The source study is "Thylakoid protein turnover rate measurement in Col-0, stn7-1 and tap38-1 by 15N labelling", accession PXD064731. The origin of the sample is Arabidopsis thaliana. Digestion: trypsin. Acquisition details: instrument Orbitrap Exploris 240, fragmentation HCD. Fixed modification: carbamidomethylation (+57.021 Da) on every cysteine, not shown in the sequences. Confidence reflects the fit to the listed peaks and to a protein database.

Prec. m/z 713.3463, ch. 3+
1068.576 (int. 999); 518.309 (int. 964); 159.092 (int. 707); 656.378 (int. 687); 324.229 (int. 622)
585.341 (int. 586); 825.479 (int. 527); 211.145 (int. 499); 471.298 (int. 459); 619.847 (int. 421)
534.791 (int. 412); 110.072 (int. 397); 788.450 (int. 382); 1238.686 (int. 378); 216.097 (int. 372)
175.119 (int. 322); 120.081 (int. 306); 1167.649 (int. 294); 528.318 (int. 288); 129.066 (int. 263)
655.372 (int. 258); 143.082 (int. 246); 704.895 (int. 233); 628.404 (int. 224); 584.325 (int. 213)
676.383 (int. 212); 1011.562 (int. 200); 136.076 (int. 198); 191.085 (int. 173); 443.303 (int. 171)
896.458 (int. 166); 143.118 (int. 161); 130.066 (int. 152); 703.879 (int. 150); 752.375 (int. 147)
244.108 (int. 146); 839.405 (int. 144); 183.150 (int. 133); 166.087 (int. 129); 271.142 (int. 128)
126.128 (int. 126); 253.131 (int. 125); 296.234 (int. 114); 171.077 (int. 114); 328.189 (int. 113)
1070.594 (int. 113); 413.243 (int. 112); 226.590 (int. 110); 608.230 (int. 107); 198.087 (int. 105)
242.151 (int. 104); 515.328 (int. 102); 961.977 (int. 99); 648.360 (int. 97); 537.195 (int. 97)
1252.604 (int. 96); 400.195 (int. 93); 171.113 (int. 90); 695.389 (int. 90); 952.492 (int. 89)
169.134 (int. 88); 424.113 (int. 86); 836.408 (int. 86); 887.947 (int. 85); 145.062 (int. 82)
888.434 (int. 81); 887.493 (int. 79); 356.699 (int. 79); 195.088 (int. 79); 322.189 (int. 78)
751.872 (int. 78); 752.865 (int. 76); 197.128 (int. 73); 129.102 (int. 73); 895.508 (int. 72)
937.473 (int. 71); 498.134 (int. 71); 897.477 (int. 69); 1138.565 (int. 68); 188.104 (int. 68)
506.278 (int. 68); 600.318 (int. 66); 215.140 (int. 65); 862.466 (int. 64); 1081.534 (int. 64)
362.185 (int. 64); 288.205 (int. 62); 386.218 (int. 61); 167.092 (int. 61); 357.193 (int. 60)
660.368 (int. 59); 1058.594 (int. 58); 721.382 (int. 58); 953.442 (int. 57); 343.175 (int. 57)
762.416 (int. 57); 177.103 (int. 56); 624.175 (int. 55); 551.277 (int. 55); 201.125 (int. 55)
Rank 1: AGSMD[Dehydrated]NGDGIAVGWLGHPVFR
Certainty: 0.70
Other possibilities: AGSMDNGD[Dehydrated]GIAVGWLGHPVFR (0.20); anything else (0.10)
Too few site-determining ions to place the modification firmly.
Protein match: Photosystem II CP47 reaction center protein (psbB, P56777) | Position in protein: 327-347 | Taxon: Arabidopsis thaliana | Measured neutral mass: 2137.017 Da
Ion assignments, assuming the first: 110.072 imm. H; 120.081 imm. F; 129.066 b2; 143.118 int GI-CO; 145.062 int GS; 159.092 imm. W; 167.092 int GH-CO; 169.134 int PV-CO; 171.113 int GI; 175.119 y1; 188.104 a3; 195.088 int GH; 197.128 int PV; 198.087 b3-H2O; 216.097 b3; 242.151 int GIA; 244.108 int GW; 322.189 y2; 328.189 y5 2+; 343.175 int VGW; 356.699 y6 2+; 357.193 int GWL; 413.243 y7 2+; 506.278 y8 2+; 518.309 y4; 534.791 y9 2+; 584.325 y10 2+; 619.847 y11 2+; 655.372 y5; 676.383 y12 2+; 704.895 y13 2+; 762.416 y14 2+; 825.479 y7; 887.947 y17-NH3 2+; 896.458 y17 2+; 953.442 y18-NH3 2+; 961.977 y18 2+; 1011.562 y8; 1068.576 y9; 1167.649 y10; 1238.686 y11